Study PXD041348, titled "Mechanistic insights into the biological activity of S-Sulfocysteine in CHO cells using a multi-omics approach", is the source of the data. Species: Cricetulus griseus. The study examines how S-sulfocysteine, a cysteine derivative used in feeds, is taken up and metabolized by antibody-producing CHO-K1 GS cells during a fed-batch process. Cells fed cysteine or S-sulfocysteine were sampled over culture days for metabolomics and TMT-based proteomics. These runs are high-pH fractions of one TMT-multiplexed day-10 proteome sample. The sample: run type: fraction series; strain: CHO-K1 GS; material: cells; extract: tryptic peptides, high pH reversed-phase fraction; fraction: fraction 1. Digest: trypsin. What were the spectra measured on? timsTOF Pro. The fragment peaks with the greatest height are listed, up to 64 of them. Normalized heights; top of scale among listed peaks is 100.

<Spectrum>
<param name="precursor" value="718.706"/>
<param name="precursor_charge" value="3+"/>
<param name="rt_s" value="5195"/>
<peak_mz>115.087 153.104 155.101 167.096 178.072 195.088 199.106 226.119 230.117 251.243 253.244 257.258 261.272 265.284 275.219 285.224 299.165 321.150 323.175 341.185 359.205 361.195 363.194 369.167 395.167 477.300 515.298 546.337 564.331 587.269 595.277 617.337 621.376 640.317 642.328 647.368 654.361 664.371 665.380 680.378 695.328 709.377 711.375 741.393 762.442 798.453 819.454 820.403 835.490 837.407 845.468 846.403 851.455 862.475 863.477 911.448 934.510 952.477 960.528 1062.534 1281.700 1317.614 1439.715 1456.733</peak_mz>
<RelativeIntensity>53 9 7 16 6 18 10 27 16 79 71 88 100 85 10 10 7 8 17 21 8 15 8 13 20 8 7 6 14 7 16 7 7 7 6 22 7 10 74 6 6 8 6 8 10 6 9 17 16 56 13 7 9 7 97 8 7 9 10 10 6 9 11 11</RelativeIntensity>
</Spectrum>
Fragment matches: 230.117 y2 +PN, 477.300 b2 +[TMTpro]-TA, 564.331 b3 +S, 665.380 b4 +T, 762.442 b5 +P, 863.477 b6 +T, 960.528 b7 +P, 647.368 b4-H2O, 845.468 b6-H2O, 835.490 a6
Putative peptide: [TMTpro]-TASTPTPPQTGGGLEPQPN 0.85
Mods: a TMTpro tag on the N-terminus; Formula: C86[13C]7H149N23[15N]2O33; Theoretical neutral mass: 2153.0925 Da; Matched intensity: 22%; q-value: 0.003; Observed mass: 2153.096 Da; Termini: one end was not made by the enzyme